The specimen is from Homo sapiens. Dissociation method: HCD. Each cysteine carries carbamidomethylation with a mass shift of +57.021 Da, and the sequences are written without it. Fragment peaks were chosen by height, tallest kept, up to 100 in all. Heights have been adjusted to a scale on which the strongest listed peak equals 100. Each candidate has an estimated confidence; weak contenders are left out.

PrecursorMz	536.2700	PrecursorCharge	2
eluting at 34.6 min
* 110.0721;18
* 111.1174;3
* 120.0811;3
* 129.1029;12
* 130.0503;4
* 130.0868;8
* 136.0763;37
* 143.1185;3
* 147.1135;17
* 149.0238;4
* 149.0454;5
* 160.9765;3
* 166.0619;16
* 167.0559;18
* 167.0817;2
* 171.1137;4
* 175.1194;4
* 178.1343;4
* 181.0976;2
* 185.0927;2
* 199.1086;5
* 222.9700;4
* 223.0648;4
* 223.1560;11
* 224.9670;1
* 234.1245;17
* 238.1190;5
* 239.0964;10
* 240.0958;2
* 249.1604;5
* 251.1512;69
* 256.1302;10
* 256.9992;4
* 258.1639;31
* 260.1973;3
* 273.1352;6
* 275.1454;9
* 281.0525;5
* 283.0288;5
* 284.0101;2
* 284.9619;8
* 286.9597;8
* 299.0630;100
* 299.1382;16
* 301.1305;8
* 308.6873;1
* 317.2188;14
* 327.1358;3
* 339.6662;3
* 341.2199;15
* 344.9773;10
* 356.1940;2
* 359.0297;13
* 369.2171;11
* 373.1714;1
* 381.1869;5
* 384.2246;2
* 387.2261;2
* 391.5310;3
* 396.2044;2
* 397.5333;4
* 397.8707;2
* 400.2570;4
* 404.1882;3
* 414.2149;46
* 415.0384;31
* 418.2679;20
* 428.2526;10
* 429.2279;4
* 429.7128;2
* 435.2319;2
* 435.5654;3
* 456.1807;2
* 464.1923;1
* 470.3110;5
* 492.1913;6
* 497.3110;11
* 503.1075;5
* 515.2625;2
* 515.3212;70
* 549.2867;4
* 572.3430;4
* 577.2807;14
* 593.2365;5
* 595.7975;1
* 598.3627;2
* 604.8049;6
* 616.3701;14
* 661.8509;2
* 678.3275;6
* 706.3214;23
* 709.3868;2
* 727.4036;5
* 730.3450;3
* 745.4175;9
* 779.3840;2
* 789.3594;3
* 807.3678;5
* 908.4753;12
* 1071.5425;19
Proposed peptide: YYETPTGIK
Certainty: probable
Could also be: none close
Modifications: none
Share of listed intensity explained: 35%
Backbone bonds with an ion: 8 of 8
Measured neutral mass: 1070.525 Da
Peak labels:
147.11 y1
260.20 y2
317.22 y3
418.27 y4
515.32 y5
258.16 y5^2
616.37 y6
308.69 y6^2
745.42 y7
908.48 y8
327.14 b2
456.18 b3
129.10 y1-H2O
130.09 y1-NH3
400.26 y4-H2O
497.31 y5-H2O
249.16 y5-H2O^2
598.36 y6-H2O
727.40 y7-H2O
299.14 a2
1071.54 precursor
238.12 int(PTG-H2O)
256.13 int(PTG)
369.22 int(PTGI)
136.08 Y immonium